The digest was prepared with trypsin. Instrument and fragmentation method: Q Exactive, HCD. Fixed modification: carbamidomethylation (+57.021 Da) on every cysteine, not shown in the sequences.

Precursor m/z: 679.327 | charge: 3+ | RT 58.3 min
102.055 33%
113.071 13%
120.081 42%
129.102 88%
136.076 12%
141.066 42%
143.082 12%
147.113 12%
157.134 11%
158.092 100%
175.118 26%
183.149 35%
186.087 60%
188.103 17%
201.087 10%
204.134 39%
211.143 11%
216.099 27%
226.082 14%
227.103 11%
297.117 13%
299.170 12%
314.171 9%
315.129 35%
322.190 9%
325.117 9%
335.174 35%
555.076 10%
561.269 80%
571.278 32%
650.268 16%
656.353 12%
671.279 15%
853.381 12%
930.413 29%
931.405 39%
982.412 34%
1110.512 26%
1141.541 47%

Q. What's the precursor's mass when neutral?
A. Computed: 2034.959 Da. Method: (m/z − 1.00728) × 3.

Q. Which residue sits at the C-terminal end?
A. K, lysine.

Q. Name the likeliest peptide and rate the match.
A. NAENAIEALKEYEPEMGK
Match probability: 99%
Could also be: none in contention

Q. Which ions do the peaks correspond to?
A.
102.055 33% imm(E)
113.071 13% ?
120.081 42% ?
129.102 88% y_1-H2O
136.076 12% imm(Y)
141.066 42% ?
143.082 12% ?
147.113 12% y_1
157.134 11% ?
158.092 100% a_2
175.118 26% ?
183.149 35% ?
186.087 60% b_2
188.103 17% ?
201.087 10% internal AE
204.134 39% y_2
211.143 11% ?
216.099 27% ?
226.082 14% ?
227.103 11% internal EP
297.117 13% b_3-H2O
299.170 12% internal NAI
314.171 9% internal AIE
315.129 35% b_3
322.190 9% ?
325.117 9% ?
335.174 35% y_3
555.076 10% ?
561.269 80% y_5
571.278 32% ?
650.268 16% ?
656.353 12% ?
671.279 15% ?
853.381 12% y_7
930.413 29% ?
931.405 39% ?
982.412 34% y_8
1110.512 26% y_9
1141.541 47% ?

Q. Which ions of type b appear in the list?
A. b2 and b3.

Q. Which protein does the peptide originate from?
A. Sarcoplasmic/endoplasmic reticulum calcium ATPase 1 (ATP2A1, O14983), residues 111 to 128 (other genes whose proteins hold it: 1).

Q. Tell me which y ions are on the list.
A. y1, y2, y3, y5, y7, y8 and y9.

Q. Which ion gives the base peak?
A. For m/z 158.092, the assignment is a_2: the first 2 residues (NA), charge 1+, minus CO.